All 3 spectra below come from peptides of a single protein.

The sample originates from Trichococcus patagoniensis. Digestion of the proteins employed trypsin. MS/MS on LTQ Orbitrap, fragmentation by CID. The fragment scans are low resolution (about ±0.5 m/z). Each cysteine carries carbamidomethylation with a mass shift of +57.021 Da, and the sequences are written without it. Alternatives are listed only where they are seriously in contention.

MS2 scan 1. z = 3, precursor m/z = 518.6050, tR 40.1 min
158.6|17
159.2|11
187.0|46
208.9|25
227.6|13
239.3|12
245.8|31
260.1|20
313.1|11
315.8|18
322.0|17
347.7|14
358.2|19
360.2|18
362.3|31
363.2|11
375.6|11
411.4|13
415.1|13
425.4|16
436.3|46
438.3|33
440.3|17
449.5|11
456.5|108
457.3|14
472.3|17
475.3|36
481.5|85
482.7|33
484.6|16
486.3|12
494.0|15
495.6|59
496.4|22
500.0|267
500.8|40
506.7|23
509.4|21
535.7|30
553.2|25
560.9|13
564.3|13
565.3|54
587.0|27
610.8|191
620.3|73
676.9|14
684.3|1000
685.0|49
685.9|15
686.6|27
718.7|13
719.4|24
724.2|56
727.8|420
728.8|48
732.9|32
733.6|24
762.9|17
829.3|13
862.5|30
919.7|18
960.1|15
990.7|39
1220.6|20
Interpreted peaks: 684.3 [y11^2], 727.8 [y12^2], 610.8 [y10^2], 456.5 [y11^3], 565.3 [y4], 436.3 [y3], 187.0 [b2], 990.7 [y8]
Call: VSFDDAKLLENFR (confident, 99%)

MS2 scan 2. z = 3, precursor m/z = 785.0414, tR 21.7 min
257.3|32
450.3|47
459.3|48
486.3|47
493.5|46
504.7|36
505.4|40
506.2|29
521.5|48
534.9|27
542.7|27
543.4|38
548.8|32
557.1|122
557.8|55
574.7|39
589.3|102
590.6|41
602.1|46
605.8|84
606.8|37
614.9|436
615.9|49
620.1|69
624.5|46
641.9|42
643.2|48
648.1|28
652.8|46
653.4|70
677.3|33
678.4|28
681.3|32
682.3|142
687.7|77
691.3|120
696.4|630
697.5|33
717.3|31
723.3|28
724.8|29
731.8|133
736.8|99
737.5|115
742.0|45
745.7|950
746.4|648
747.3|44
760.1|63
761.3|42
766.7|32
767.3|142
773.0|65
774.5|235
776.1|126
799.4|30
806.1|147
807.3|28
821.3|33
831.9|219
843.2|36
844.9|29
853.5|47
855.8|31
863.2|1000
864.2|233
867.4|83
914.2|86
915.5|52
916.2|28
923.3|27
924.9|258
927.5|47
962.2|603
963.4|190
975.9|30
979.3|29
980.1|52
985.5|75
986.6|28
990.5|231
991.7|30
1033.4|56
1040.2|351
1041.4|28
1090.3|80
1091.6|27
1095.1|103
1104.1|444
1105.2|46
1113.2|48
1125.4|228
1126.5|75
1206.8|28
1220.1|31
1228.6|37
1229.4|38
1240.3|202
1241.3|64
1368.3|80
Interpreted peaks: 863.2 [y8], 745.7 [b15^2], 696.4 [b14^2], 962.2 [y9], 1104.1 [b22^2], 614.9 [b13^2], 1040.2 [b21^2], 924.9 [b19^2], 774.5 [b16^2], 864.2 [y8 M+1], 990.5 [b20^2], 1125.4 [y10], 831.9 [b17^2], 1240.3 [y11], 963.4 [y9 M+1], 806.1 [y7], 557.1 [b12^2], 691.3 [y6], 1095.1 [b22-18^2], 736.8 [b15-18^2], 914.2 [b9], 605.8 [b13-18^2], 867.4 [b18^2], 1368.3 [y13], 1126.5 [y10 M+1], 620.1 [y5], 1241.3 [y11 M+1], 643.2 [b6], 602.1 [y5-18], 1228.6 [b13], 843.2 [b8], 855.8 [y17^2], 807.3 [y7 M+1]
Call: GEKAKEAEAAGADYVGDADMVQK (confident, 99%)

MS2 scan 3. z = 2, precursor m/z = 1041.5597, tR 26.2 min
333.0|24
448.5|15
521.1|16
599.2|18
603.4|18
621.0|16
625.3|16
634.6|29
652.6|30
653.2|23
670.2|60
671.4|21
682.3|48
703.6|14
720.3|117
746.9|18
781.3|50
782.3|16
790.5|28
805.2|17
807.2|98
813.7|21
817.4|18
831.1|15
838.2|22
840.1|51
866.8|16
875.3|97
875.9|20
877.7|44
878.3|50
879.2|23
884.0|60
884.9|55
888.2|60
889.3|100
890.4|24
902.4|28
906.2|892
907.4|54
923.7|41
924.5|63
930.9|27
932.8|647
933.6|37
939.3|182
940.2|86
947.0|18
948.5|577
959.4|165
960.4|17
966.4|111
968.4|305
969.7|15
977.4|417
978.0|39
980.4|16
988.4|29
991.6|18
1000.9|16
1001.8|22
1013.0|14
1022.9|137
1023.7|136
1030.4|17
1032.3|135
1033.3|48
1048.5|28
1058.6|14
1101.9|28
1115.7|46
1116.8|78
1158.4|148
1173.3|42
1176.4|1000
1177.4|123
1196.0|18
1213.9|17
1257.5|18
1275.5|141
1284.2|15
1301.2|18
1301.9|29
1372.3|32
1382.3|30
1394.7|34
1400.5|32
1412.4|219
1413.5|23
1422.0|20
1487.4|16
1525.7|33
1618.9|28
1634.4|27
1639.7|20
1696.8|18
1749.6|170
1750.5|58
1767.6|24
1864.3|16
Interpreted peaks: 1176.4 [y11], 906.2 [b9], 932.8 [b18^2], 948.5 [y18^2], 968.4 [b19^2], 1412.4 [y13], 939.3 [y18-18^2], 1749.6 [b17], 959.4 [b19-18^2], 1158.4 [y11-18], 1275.5 [y12], 1032.3 [prec-18^2], 1177.4 [y11 M+1], 966.4 [y9], 889.3 [b9-17], 807.2 [b8], 875.3 [b17^2 or y17-18^2], 670.2 [b7], 888.2 [b9-18], 1750.5 [b17 M+1], 878.3 [a9], 781.3 [y7], 682.3 [y6], 1173.3 [b12], 1525.7 [y14], 1400.5 [b14], 1767.6 [y17], 890.4 [b9-17 M+1], 333.0 [y3], 1413.5 [y13 M+1], 653.2 [b7-17], 671.4 [b7 M+1], 782.3 [y7 M+1]
Call: ADKAGNIHVPIGKVSFDDAK (confident, 99%)

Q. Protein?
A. Large ribosomal subunit protein uL1 (rplA, A0A2T5IJB3).

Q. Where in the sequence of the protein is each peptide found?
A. GEKAKEAEAAGADYVGDADMVQK (81-103), ADKAGNIHVPIGKVSFDDAK (165-184), VSFDDAKLLENFR (178-190).

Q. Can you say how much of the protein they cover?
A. Of 229 residues, they cover 49 (21%).